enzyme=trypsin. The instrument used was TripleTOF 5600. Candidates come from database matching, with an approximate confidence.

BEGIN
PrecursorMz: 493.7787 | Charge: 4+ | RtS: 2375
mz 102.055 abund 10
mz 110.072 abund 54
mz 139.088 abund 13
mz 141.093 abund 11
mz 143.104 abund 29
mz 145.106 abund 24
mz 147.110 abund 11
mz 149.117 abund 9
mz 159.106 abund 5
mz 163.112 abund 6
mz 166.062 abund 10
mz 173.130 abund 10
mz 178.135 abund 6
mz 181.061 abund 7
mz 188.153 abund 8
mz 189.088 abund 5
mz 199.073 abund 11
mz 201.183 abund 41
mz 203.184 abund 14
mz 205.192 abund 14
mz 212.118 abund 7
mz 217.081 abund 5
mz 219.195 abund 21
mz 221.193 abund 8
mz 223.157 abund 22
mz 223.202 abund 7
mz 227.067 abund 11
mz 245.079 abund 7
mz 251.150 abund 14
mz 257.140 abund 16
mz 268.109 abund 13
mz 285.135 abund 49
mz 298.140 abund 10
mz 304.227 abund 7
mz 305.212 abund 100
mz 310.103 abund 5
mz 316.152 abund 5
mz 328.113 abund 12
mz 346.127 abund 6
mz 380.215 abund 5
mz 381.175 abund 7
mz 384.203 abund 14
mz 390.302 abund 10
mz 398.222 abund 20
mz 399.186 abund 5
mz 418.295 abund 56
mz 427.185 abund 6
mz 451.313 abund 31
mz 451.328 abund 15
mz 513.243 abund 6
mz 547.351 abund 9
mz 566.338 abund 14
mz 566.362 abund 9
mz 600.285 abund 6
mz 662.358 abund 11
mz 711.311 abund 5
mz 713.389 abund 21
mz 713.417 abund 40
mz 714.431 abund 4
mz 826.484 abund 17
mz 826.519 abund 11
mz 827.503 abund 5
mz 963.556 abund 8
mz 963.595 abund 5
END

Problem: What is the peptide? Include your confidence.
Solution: [iTRAQ8plex]-IEDTVFHIFDK[iTRAQ8plex]
Posterior probability: 0.99

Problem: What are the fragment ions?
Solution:
imm. E: 102.055
imm. H: 110.072
intact tag: 305.212
internal-VFH: 384.203
a1+: 390.302
b1+: 418.295
y1+: 451.313
internal-HIFD: 513.243
y2+: 566.338
b3+: 662.358
y9++: 713.389
y3+: 713.417
y4+: 826.484
y5+: 963.556

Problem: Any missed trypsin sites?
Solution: None were missed.

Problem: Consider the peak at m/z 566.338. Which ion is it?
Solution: m/z 566.338 corresponds to y2+, i.e. the last 2 residues (DK), charge 1+.